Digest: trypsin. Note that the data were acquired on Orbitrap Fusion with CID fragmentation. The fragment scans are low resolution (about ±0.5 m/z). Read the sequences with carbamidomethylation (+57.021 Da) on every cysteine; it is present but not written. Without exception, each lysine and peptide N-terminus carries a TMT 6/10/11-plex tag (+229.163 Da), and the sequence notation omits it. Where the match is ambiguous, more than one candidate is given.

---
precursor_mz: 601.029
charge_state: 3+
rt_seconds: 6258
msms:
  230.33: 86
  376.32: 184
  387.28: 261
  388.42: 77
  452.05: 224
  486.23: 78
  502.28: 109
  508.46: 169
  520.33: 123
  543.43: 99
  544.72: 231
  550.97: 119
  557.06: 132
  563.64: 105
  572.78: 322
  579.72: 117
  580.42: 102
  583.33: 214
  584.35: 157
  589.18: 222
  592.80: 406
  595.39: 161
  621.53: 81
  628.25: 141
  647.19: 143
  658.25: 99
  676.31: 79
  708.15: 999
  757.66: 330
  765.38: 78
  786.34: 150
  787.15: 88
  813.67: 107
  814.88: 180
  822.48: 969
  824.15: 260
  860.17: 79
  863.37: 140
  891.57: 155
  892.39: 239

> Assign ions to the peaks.
387.28 y3
388.42 y3 M+1
452.05 b3 2+
502.28 y4
508.46 b4 2+
572.78 b5 2+
595.39 precursor-H2O 3+
658.25 y6
708.15 b8 2+
757.66 b9 2+
786.34 y7
787.15 y7 M+1

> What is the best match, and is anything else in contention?
WKEIQVGDVIR
Confidence in the match: very strong, 99%
Close rivals: -

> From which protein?
Phospholipid-transporting ATPase IC (ATP8B1, O43520), residues 191 to 201.

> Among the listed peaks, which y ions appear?
y3, y4, y6 and y7.